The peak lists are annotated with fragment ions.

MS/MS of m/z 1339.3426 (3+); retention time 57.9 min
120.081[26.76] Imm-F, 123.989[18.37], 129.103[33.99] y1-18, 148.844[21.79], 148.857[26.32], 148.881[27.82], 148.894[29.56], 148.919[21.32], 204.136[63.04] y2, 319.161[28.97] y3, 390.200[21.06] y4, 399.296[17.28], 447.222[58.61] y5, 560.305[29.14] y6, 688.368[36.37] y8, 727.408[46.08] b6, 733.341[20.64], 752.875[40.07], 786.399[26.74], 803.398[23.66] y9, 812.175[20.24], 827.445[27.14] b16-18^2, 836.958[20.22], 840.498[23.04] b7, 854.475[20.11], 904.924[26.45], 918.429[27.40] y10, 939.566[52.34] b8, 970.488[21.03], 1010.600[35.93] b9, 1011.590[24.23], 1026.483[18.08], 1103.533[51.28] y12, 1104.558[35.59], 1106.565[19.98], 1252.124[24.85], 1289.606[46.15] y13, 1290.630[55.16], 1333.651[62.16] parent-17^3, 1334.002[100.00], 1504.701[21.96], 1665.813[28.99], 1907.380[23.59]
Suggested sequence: LRTQIDIVASESLSGTVYFEMGDTIWGKDDGALGADGK
Assignment confidence: 0.90
Mods: none; Monoisotopic mass: 4014.9521 Da; Matched intensity: 49%; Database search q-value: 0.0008; Protein match: Porin (DVU_0799, Q72DY0); Species: Nitratidesulfovibrio vulgaris; Neutral mass: 4015.006 Da; Residues the ladder does not order: L1-D6, S10-I25, G27-K28, G31-A32, G37-K38

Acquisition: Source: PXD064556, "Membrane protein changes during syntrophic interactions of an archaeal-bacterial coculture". Species listed for the study: Nitratidesulfovibrio vulgaris str. Hildenborough and Methanococcus maripaludis S2. Recorded for this sample: material: whole cells; medium: CCMA medium, anaerobic, 37 °C; time: stationary phase. Cleaved with trypsin. The peptide ions were fragmented by HCD; the mass spectrometer was Orbitrap Exploris 480.